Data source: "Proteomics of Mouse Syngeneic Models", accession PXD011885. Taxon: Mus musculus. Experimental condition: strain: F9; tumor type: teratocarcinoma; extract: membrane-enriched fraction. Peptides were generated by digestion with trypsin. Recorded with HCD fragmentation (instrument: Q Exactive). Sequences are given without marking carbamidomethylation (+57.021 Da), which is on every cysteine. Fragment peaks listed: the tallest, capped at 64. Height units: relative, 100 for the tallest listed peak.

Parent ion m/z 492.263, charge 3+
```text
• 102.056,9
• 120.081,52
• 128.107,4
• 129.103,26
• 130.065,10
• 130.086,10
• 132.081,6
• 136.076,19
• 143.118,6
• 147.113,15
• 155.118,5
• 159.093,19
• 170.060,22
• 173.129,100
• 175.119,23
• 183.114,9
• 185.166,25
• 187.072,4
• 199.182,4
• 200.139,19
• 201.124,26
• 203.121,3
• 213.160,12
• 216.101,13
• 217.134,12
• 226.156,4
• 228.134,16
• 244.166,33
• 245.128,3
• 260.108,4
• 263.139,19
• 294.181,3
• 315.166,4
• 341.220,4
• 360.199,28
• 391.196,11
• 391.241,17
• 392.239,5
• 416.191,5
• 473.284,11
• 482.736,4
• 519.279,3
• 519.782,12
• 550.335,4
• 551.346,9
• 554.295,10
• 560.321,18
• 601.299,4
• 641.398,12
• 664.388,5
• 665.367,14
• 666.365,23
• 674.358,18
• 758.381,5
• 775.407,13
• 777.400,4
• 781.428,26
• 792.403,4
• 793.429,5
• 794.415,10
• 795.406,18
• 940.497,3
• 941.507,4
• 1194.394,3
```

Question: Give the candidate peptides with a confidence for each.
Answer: LVMAGEVTNSLGQR [99%]

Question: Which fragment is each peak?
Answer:
  102.056 imm. E
  175.119 y1
  185.166 a2
  213.160 b2
  360.199 y3
  473.284 y4
  560.321 y5
  601.299 b6
  674.358 y6
  758.381 y7-NH3
  775.407 y7

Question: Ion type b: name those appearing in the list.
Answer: b2 and b6.

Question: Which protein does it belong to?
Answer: DNA (cytosine-5)-methyltransferase 1 (Dnmt1, P13864), residues 1200 to 1213.

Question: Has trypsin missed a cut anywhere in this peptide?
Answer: No site was missed.